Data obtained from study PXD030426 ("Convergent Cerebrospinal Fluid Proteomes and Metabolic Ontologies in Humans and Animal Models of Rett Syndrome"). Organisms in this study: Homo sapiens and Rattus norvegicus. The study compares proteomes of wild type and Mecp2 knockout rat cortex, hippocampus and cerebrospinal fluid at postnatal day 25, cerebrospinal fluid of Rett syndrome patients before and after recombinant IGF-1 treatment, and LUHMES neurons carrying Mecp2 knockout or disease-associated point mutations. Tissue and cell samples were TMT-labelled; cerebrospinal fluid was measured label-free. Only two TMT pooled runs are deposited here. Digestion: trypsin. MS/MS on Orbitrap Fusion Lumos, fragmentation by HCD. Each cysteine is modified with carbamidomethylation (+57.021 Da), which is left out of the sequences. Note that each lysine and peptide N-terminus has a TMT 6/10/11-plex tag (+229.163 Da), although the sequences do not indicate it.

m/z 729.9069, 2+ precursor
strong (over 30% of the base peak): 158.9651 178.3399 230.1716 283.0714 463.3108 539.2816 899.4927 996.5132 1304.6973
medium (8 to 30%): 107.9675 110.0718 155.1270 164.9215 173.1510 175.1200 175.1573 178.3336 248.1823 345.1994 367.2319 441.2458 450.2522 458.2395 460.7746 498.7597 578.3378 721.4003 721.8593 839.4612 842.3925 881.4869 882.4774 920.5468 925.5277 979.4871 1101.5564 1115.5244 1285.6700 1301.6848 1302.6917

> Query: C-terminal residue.
K, that is, lysine.

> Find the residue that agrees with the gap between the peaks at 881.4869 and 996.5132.
Gap: 115.0263 | Match: asparagine (N) with deamidation | Residue mass: 115.0269

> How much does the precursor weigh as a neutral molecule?
1457.799 Da [(m/z − 1.00728) × 2].

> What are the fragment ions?
y2+ 463.3108
whole tag 230.1716
b7+ 996.5132
b3+ 539.2816
y6++ 460.7746
precursor-NH3++ 721.4003
b1+ 367.2319
b7++ 498.7597
y3+ 578.3378
b7-NH3+ 979.4871
int. DSVR 458.2395
b6++ 441.2458
b6+ 881.4869
immonium H 110.0718
y6+ 920.5468

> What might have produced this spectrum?
- HGDSVRN(+0.98)SK (prob. 0.95)

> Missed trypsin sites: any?
The missed-cleavage count is 1, with no cut after R6.